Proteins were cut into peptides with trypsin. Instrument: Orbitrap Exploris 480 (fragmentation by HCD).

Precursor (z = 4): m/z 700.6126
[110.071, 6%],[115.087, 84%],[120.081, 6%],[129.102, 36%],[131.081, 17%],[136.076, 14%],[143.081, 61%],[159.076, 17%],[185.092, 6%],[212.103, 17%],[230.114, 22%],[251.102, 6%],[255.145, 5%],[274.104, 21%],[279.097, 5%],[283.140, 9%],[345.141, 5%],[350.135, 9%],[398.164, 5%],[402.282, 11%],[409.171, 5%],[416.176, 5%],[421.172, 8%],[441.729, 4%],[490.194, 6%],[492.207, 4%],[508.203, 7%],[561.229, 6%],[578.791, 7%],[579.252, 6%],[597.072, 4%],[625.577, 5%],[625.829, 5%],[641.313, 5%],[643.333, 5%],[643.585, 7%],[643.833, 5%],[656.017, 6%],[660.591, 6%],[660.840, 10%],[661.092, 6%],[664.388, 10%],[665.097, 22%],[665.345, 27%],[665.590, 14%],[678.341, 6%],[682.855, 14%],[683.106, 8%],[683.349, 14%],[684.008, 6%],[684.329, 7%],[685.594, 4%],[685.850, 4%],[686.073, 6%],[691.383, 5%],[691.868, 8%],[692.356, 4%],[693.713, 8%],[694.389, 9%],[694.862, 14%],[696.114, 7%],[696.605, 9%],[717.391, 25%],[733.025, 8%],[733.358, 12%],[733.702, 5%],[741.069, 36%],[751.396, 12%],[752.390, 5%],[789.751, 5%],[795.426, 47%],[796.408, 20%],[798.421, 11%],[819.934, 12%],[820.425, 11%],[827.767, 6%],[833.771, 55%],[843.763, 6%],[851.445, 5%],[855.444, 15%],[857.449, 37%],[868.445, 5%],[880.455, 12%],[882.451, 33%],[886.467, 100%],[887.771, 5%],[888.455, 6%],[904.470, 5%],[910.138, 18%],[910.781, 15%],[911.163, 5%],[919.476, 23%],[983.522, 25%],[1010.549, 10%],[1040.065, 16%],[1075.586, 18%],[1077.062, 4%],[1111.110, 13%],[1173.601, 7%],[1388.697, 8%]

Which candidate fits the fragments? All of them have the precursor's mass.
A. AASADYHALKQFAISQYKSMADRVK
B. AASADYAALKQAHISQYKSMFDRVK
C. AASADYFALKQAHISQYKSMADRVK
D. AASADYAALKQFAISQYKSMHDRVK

Which one? B, AASADYAALKQAHISQYKSMFDRVK. b and y ions with a match: 14 for A, 29 for B, 13 for C and 21 for D.

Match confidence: very strong, 99%
What each peak is: 402.28 [y3]; 664.39 [y5]; 795.43 [y6]; 882.45 [y7]; 441.73 [y7^2+]; 1010.55 [y8]; 1173.60 [y9]; 1388.70 [y11]; 694.86 [y11^2+]; 751.40 [y12^2+]; 819.93 [y13^2+]; 855.44 [y14^2+]; 919.48 [y15^2+]; 983.52 [y16^2+]; 656.02 [y16^3+]; 1040.07 [y17^2+]; 693.71 [y17^3+]; 1075.59 [y18^2+]; 717.39 [y18^3+]; 1111.11 [y19^2+]; 741.07 [y19^3+]; 833.77 [y21^3+]; 857.45 [y22^3+]; 643.33 [y22^4+]; 886.47 [y23^3+]; 665.10 [y23^4+]; 910.14 [y24^3+]; 682.86 [y24^4+]; 143.08 [b2]; 230.11 [b3]; 416.18 [b5]; 579.25 [b6]; 129.10 [y1-H2O]; 578.79 [y9-NH3^2+]; 685.85 [y11-H2O^2+]; 212.10 [b3-H2O]; 283.14 [b4-H2O]; 398.16 [b5-H2O]; 561.23 [b6-H2O]; 641.31 [b13-NH3^2+]; 115.09 [a2]; 696.11 [precursor-H2O^4+]; 131.08 [internal-AS-CO]; 159.08 [internal-AS]; 251.10 [internal-DY-CO]; 274.10 [internal-SAD]; 279.10 [internal-DY]; 345.14 [internal-ASAD]; 350.14 [internal-ADY]; 421.17 [internal-ADYA]; 110.07 [imm. H]; 120.08 [imm. F]; 136.08 [imm. Y]; 643.59 [y22^4+ M+1]; 643.83 [y22^4+ M+2]; 665.35 [y23^4+ M+1]; 665.59 [y23^4+ M+2]; 683.11 [y24^4+ M+1]